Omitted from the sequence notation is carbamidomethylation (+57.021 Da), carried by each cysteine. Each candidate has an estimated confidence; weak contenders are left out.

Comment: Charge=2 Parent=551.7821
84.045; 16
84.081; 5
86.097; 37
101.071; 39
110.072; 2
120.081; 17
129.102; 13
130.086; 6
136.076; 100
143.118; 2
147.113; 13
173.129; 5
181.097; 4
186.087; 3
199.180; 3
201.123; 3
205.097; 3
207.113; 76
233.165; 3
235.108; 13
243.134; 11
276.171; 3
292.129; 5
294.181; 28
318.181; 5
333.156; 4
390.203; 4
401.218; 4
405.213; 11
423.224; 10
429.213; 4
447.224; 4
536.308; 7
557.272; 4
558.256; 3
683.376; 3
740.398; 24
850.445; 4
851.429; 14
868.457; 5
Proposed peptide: AYQGFLEFK, firm
Chemical formula: C54H75N11O14
Monoisotopic mass: 1101.5495 Da
Mass error: +0.1 ppm
Intensity explained: 93%
Bond coverage: 7 of 8
Precursor neutral mass: 1101.550 Da
Residues whose order the peaks leave open: A1-Y2
Matched peaks: [(136.076, "Y immonium"), (207.113, "a2"), (101.071, "Q immonium"), (86.097, "L/I immonium"), (294.181, "y2"), (740.398, "y6"), (120.081, "F immonium"), (84.045, "E-H2O immonium"), (851.429, "y7-NH3"), (147.113, "y1"), (129.102, "y1-H2O"), (235.108, "b2"), (405.213, "y3-H2O"), (243.134, "int LE"), (423.224, "y3"), (536.308, "y4"), (130.086, "y1-NH3"), (318.181, "int GFL"), (292.129, "int YQ"), (868.457, "y7"), (84.081, "K-NH3 immonium"), (333.156, "int QGF"), (850.445, "y7-H2O"), (447.224, "int GFLE"), (390.203, "int FLE"), (683.376, "y5"), (276.171, "y2-H2O"), (186.087, "int QG"), (205.097, "int GF")]

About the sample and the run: Proteins were proteolysed with trypsin. Mass spectrometer: Q Exactive.